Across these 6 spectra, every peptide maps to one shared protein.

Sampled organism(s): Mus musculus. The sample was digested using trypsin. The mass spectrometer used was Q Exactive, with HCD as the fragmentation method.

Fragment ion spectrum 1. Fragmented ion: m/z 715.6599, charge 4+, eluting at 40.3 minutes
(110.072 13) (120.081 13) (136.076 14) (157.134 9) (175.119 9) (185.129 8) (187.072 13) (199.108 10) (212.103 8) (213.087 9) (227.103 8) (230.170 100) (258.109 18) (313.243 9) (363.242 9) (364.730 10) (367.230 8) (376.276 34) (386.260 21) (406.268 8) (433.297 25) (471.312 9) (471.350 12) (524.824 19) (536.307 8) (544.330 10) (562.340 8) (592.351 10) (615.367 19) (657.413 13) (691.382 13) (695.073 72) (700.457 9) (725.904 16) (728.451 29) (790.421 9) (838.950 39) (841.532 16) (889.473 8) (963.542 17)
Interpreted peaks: 376.276 -> y1 | 433.297 -> y2 | 562.340 -> y3 | 691.382 -> y4 | 524.824 -> y5^2 | 725.904 -> y8^2 | 790.421 -> y9^2 | 838.950 -> y10^2 | 889.473 -> y11^2 | 471.350 -> b2 | 657.413 -> b4 | 728.451 -> b5 | 364.730 -> b5^2 | 841.532 -> b6 | 544.330 -> y3-18 | 700.457 -> a5 | 258.109 -> GEA internal | 615.367 -> K(+229.16)GEA internal | 230.170 -> intact tag
Interpretation: LK(+229.16)GEALLQTPEC(+57.02)EIK(+229.16)EEGK(+229.16) (very strong)

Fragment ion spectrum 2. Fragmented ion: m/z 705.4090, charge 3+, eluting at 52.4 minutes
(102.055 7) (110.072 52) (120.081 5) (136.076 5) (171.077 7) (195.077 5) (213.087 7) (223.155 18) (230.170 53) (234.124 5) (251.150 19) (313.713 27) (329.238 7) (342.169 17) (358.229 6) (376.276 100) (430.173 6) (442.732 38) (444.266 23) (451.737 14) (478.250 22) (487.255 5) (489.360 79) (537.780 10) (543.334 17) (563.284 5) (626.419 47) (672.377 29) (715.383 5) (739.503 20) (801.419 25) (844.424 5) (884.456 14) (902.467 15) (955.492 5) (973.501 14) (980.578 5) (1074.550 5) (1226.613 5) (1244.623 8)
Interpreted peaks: 376.276 -> y1 | 489.360 -> y2 | 626.419 -> y3 | 313.713 -> y3^2 | 739.503 -> y4 | 329.238 -> b1 | 444.266 -> b2 | 543.334 -> b3 | 672.377 -> b4 | 801.419 -> b5 | 902.467 -> b6 | 973.501 -> b7 | 1074.550 -> b8 | 884.456 -> b6-18 | 955.492 -> b7-18 | 1244.623 -> b10-18 | 223.155 -> LH-28 internal | 251.150 -> LH internal | 102.055 -> imm. E | 110.072 -> imm. H | 230.170 -> intact tag
Interpretation: (+229.16)-VN(+0.98)VEETATSTILHIK(+229.16) (very strong)

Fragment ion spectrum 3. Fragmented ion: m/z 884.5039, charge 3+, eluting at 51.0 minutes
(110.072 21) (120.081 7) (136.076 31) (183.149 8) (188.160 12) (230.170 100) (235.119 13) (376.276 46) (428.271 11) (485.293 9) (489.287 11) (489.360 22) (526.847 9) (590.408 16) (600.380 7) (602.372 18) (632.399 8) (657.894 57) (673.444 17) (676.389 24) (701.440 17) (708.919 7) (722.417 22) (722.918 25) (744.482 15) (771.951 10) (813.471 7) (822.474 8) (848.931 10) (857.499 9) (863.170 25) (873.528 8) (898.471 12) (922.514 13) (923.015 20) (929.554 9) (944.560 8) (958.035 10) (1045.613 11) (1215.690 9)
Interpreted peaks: 376.276 -> y1 | 489.360 -> y2 | 590.408 -> y3 | 428.271 -> b2 | 485.293 -> b3 | 526.847 -> b6^2 | 600.380 -> b7^2 | 657.894 -> b8^2 | 722.417 -> b9^2 | 771.951 -> b10^2 | 822.474 -> b11^2 | 922.514 -> b13^2 | 958.035 -> b14^2 | 673.444 -> y4-64 | 744.482 -> y5-64 | 873.528 -> y6-64 | 944.560 -> y7-64 | 1045.613 -> y8-64 | 813.471 -> b11-18^2 | 863.170 -> p-64^3 | 120.081 -> imm. F | 230.170 -> intact tag | 722.918 -> b9^2 13C | 923.015 -> b13^2 13C
Interpretation: (+229.16)-PTGPIK(+229.16)FDEVTAEAM(+15.99)TLK(+229.16) (very strong)

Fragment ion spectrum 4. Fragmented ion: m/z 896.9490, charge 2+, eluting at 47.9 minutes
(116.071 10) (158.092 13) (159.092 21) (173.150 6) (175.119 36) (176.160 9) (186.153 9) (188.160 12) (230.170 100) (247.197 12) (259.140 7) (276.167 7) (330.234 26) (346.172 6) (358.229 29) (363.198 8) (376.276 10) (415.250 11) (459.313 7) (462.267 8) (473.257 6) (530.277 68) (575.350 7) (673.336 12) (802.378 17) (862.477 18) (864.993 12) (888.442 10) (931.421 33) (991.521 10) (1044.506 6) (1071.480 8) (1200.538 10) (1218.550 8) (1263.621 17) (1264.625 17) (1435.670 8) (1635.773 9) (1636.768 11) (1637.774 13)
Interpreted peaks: 175.119 -> y1 | 276.167 -> y2 | 363.198 -> y3 | 462.267 -> y4 | 575.350 -> y5 | 862.477 -> y7 | 991.521 -> y8 | 1263.621 -> y10 | 1435.670 -> y12 | 358.229 -> b1 | 415.250 -> b2 | 530.277 -> b3 | 673.336 -> b4 | 802.378 -> b5 | 931.421 -> b6 | 1218.550 -> b8 | 158.092 -> y1-17 | 259.140 -> y2-17 | 346.172 -> y3-17 | 1200.538 -> b8-18 | 330.234 -> a1 | 888.442 -> p-17^2 | 159.092 -> imm. W | 230.170 -> intact tag | 1264.625 -> y10 13C
Interpretation: (+229.16)-QGDE(+14.02)EEWTIVSTR (strong)

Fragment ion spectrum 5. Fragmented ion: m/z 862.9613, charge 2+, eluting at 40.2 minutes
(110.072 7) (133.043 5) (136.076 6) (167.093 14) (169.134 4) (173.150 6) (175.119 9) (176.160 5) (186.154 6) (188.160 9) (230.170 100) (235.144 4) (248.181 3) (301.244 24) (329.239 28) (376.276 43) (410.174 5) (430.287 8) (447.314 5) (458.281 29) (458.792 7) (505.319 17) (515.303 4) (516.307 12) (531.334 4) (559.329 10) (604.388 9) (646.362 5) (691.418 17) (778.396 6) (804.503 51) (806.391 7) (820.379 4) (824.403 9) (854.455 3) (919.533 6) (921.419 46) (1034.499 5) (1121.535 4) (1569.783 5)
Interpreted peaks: 376.276 -> y1 | 505.319 -> y2 | 604.388 -> y3 | 691.418 -> y4 | 804.503 -> y5 | 919.533 -> y6 | 329.239 -> b1 | 458.281 -> b2 | 559.329 -> b3 | 646.362 -> b4 | 806.391 -> b5 | 921.419 -> b6 | 1034.499 -> b7 | 1121.535 -> b8 | 301.244 -> a1 | 430.287 -> a2 | 531.334 -> a3 | 778.396 -> a5 | 854.455 -> p-17^2 | 133.043 -> imm. C(cam) | 230.170 -> intact tag
Interpretation: (+229.16)-VETSC(+57.02)N(+0.98)LSVEK(+229.16) (very strong)

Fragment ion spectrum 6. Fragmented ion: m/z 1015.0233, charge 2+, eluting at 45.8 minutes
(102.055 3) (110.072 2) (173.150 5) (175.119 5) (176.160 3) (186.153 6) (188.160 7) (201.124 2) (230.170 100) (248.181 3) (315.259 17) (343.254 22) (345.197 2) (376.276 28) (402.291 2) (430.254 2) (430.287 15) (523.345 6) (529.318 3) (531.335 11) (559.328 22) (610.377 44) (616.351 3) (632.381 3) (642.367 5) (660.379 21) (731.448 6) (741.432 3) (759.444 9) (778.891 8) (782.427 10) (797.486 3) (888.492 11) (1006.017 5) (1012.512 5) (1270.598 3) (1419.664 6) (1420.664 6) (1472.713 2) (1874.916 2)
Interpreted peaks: 376.276 -> y1 | 523.345 -> y2 | 610.377 -> y3 | 782.427 -> y5 | 1012.512 -> y7 | 1270.598 -> y9 | 343.254 -> b1 | 430.287 -> b2 | 559.328 -> b3 | 660.379 -> b4 | 759.444 -> b5 | 888.492 -> b6 | 1419.664 -> b11 | 642.367 -> b4-18 | 741.432 -> b5-18 | 315.259 -> a1 | 402.291 -> a2 | 531.335 -> a3 | 632.381 -> a4 | 731.448 -> a5 | 1006.017 -> p-18^2 | 201.124 -> TV internal | 102.055 -> imm. E | 230.170 -> intact tag | 1420.664 -> b11 13C
Interpretation: (+229.16)-LSETVEETEGN(+0.98)SFK(+229.16) (very strong)

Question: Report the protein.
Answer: Titin (Ttn, A2ASS6).